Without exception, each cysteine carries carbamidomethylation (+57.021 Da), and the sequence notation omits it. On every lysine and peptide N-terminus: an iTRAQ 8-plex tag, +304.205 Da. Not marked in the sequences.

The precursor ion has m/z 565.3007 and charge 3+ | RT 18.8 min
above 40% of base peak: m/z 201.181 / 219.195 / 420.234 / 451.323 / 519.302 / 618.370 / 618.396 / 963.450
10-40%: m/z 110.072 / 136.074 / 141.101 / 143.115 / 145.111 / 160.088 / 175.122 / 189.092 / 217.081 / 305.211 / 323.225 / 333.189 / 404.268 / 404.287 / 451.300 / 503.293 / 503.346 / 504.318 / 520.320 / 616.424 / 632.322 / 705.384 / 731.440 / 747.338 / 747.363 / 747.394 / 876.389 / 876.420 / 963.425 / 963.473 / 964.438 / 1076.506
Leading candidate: DVVISEDEGISAR
ID confidence: firm
Chemical formula: C64[13C]7H120N19[15N]O27
Monoisotopic mass: 1692.8837 Da
Intensity explained: 45%
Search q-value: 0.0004
Protein: Alpha/beta hydrolase fold-3 domain-containing protein (Ahy_B08g092461, A0A444Y437)
Protein positions: 55-67
Species: Arachis hypogaea
Observed mass: 1692.880 Da
Residues whose order the peaks leave open: D7-E8, G9-I10, S11-A12
Interpreted peaks:
- 175.122: y1
- 333.189: y3
- 503.293: y5
- 747.363: y7
- 876.420: y8
- 963.450: y9
- 1076.506: y10
- 420.234: b1
- 519.302: b2
- 618.370: b3
- 217.081: int. SE
- 305.211: cleaved tag

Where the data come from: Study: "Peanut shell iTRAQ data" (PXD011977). organism=Arachis hypogaea. Sample details: run type: fraction series; material: shell; extract: high-pH reversed-phase peptide fraction; itraq channels: mixed treatment conditions. Digestion was done with trypsin. MS instrument: TripleTOF 5600.